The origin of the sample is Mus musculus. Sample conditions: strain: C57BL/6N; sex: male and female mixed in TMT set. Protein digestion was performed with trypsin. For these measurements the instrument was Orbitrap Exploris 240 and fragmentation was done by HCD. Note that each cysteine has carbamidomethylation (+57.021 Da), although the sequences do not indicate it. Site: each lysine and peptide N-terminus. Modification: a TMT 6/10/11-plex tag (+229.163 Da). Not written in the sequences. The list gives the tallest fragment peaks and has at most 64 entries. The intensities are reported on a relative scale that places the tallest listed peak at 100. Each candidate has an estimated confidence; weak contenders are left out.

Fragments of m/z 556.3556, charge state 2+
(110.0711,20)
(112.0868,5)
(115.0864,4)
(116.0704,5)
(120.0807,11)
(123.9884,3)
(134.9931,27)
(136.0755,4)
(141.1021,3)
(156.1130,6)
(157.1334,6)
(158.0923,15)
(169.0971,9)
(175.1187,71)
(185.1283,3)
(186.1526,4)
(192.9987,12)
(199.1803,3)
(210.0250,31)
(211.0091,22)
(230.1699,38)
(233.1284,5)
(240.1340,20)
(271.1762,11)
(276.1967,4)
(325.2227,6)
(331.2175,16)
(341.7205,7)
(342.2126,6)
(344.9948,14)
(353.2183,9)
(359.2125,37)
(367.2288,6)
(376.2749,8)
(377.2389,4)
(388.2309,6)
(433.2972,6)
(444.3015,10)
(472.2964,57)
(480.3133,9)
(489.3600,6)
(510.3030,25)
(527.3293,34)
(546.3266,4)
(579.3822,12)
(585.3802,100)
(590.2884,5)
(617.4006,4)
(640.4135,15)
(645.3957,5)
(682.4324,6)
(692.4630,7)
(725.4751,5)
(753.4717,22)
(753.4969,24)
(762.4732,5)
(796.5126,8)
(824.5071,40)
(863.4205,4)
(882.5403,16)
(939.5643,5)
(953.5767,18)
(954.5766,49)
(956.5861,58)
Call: ELIPAAIR, probability 99%
Elemental formula: C48[13C]4H91N12[15N]O13
Calculated mass: 1110.6964 Da
Mass error: +0.2 ppm
Protein match: N-acetyltransferase family 8 member 2 (Nat8f2, Q8CHQ9)
Protein's organism: Mus musculus
Measured neutral mass: 1110.697 Da
Fragment matches:
(110.0711,20) ?
(112.0868,5) imm. R-NH3
(115.0864,4) ?
(116.0704,5) ?
(120.0807,11) ?
(123.9884,3) ?
(134.9931,27) ?
(136.0755,4) ?
(141.1021,3) PA-CO internal
(156.1130,6) ?
(157.1334,6) AI-CO internal
(158.0923,15) y1-NH3
(169.0971,9) PA internal
(175.1187,71) y1
(185.1283,3) AI internal
(186.1526,4) ?
(192.9987,12) ?
(199.1803,3) ?
(210.0250,31) ?
(211.0091,22) ?
(230.1699,38) whole tag
(233.1284,5) ?
(240.1340,20) PAA internal
(271.1762,11) y2-NH3
(276.1967,4) ?
(325.2227,6) ?
(331.2175,16) a1
(341.7205,7) ?
(342.2126,6) y3-NH3
(344.9948,14) ?
(353.2183,9) IPAA internal
(359.2125,37) b1
(367.2288,6) ?
(376.2749,8) ?
(377.2389,4) ?
(388.2309,6) ?
(433.2972,6) ?
(444.3015,10) a2
(472.2964,57) b2
(480.3133,9) ?
(489.3600,6) ?
(510.3030,25) y5-NH3
(527.3293,34) y5
(546.3266,4) ?
(579.3822,12) ?
(585.3802,100) b3
(590.2884,5) ?
(617.4006,4) ?
(640.4135,15) y6
(645.3957,5) ?
(682.4324,6) b4
(692.4630,7) ?
(725.4751,5) a5
(753.4717,22) b5
(753.4969,24) y7
(762.4732,5) ?
(796.5126,8) a6
(824.5071,40) b6
(863.4205,4) ?
(882.5403,16) ?
(939.5643,5) ?
(953.5767,18) ?
(954.5766,49) ?
(956.5861,58) ?